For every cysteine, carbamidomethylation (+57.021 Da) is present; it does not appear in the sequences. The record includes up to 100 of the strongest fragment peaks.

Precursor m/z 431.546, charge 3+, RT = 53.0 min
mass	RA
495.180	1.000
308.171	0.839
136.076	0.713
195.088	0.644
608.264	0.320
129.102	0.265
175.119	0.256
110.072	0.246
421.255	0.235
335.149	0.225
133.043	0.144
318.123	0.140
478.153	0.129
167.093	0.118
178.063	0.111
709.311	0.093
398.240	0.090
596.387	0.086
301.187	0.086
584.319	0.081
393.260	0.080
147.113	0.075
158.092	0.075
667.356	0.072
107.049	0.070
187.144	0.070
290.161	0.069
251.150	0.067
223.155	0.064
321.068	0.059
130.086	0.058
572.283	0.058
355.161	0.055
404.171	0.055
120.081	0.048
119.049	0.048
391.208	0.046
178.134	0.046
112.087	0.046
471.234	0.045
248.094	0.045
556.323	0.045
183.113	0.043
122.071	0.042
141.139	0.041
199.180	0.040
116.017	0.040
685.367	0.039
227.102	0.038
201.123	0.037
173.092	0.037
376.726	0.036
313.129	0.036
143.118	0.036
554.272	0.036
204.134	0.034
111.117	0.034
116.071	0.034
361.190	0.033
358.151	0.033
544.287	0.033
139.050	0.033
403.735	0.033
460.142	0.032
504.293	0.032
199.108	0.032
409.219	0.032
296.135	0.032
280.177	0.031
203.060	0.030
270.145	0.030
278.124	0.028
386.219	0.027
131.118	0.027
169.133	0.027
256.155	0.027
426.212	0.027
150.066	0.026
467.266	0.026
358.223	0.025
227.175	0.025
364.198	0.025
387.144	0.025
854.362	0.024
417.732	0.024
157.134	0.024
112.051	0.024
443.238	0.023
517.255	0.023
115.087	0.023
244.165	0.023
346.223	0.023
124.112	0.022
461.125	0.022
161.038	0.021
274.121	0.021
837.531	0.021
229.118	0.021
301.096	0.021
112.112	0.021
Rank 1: GHLLYTLCCR
Assignment confidence: tentative, 50%
Also possible: GHLIYTLCCR (tentative, 50%)
The I/L forms fit the peaks equally well.
Observed mass: 1291.616 Da
Assignments under the best match: 110.072 is Imm-H | 112.087 is Imm-R-NH3 | 133.043 is Imm-C(cam) | 136.076 is Imm-Y | 158.092 is y1-NH3 | 167.093 is a2 | 175.119 is y1 | 195.088 is b2 | 199.180 is int LL-CO | 223.155 is int HL-CO | 227.175 is int LL | 248.094 is y3²⁺ | 251.150 is int HL | 274.121 is int LC | 280.177 is a3 | 290.161 is b3-H2O | 308.171 is b3 | 318.123 is y2-NH3 | 321.068 is int CC | 335.149 is y2 | 355.161 is y5²⁺ | 393.260 is a4 | 421.255 is b4 | 478.153 is y3-NH3 | 495.180 is y3 | 556.323 is a5 | 584.319 is b5 | 608.264 is y4 | 667.356 is b6-H2O | 685.367 is b6 | 709.311 is y5 | 854.362 is y6-H2O

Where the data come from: Species of origin: Mus musculus. The study measures protein turnover and expression of intestinal epithelial cell proteins in mice by in vivo stable isotope labelling over time. Five intestinal segments are compared, and germ-free mice are compared with conventionally raised mice. The sample: fraction: SAX fraction pH 11. Digestion: trypsin. The fragmentation method was HCD.